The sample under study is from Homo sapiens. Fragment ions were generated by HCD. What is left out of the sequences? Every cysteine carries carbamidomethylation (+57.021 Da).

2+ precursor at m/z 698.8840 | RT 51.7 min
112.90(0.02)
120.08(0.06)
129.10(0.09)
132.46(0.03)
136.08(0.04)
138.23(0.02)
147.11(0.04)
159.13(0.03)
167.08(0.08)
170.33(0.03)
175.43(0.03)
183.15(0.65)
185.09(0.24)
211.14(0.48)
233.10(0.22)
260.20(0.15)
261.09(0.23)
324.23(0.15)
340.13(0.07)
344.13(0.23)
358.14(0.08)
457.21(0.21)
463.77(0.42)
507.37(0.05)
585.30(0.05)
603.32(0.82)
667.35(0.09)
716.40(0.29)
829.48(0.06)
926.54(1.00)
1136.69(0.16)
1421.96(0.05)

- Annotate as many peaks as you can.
  y1 at 147.11; y2 at 260.20; y5 at 603.32; y6 at 716.40; y7 at 829.48; y8 at 926.54; y8++ at 463.77; b2 at 261.09; b3 at 358.14; y1-H2O at 129.10; y5-H2O at 585.30; b3-H2O at 340.13; a2 at 233.10; internal-PL-CO at 183.15; internal-PL at 211.14; internal-LPL at 324.23; internal-PMD at 344.13; internal-LPMD at 457.21; internal-PLLPMD at 667.35

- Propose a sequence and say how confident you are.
  EMPLPLLPMDLK
How sure: firm, 99%
Lower-ranked matches: n/a

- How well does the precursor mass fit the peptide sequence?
  Referenced to the computed m/z of 698.8826, the error is +2.1 ppm.

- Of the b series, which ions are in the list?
  b2 and b3.

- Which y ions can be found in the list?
  y1, y2, y5, y6, y7 and y8.

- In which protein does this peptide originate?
  Collagen alpha-2(VIII) chain (COL8A2, P25067), residues 65 to 76.